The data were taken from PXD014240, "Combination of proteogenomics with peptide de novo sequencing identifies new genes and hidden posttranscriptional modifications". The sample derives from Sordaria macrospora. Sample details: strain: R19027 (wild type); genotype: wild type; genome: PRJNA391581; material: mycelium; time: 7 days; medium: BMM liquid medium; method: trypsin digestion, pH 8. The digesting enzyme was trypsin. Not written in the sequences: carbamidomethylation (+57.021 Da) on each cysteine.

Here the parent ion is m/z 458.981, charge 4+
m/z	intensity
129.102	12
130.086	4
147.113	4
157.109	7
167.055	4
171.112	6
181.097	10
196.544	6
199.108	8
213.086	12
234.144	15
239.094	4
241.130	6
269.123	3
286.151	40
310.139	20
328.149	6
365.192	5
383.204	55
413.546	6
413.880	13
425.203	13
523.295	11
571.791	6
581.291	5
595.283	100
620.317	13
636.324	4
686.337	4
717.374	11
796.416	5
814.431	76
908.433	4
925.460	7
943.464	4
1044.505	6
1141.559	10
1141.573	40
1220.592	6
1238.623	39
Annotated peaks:
  129.102 y1-H2O
  130.086 y1-NH3
  147.113 y1
  171.112 int. PT-CO
  181.097 int. PT-H2O
  199.108 int. PT
  213.086 int. PD
  234.144 y2
  269.123 b2-NH3
  286.151 b2
  310.139 int. PPD
  328.149 int. PTE
  365.192 b3-H2O
  383.204 b3
  413.546 y11+++
  425.203 int. PPTE
  581.291 int. PPKEE
  595.283 b5
  717.374 y6
  796.416 y7-H2O
  814.431 y7
  925.460 y8-H2O
  943.464 y8
  1141.573 y10
  1238.623 y11
Match: REPPDPPTEPPKEESK
Certainty: 99%
Modified residues: none
Molecular formula: C79H125N21O29
Calculated mass: 1831.8952 Da
Explained intensity: 83%
Cleavages seen: 9 of 15
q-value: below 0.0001
Residues whose order the peaks leave open: R1-E2, P4-D5, P7-T8, P11-E14